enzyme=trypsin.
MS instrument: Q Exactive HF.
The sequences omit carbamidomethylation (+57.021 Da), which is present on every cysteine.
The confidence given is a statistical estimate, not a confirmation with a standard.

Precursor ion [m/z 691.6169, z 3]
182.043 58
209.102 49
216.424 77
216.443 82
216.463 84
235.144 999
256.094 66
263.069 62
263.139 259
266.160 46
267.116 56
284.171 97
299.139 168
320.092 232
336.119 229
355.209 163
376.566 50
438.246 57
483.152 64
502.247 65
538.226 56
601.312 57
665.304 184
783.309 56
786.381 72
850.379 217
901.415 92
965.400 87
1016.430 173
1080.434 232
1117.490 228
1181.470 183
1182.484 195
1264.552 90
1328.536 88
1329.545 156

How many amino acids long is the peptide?
17 residues in total.

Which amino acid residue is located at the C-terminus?
Residue: lysine (K).

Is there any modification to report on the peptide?
Yes, it bears oxidation on M6 and oxidation on M14.

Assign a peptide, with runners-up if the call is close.
VYYGDM(ox)FTDDGQYM(ox)AHK
Conf.: confident, 99%

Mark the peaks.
[(209.102, "internal-AH"), (235.144, "a2"), (263.069, "internal-DM(ox)"), (263.139, "b2"), (266.160, "y2-H2O"), (284.171, "y2"), (320.092, "internal-GDM(ox)"), (336.119, "internal-YGD"), (355.209, "y3"), (438.246, "y4-CH4SO"), (483.152, "internal-YGDM(ox)"), (502.247, "y4"), (665.304, "y5"), (786.381, "y7-CH4SO"), (850.379, "y7"), (901.415, "y8-CH4SO"), (965.400, "y8"), (1016.430, "y9-CH4SO"), (1080.434, "y9"), (1117.490, "y10-CH4SO"), (1181.470, "y10"), (1182.484, "y10 13C"), (1264.552, "y11-CH4SO"), (1328.536, "y11")]

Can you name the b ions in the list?
b2.

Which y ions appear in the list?
y2, y3, y4, y5, y7, y8, y9, y10 and y11.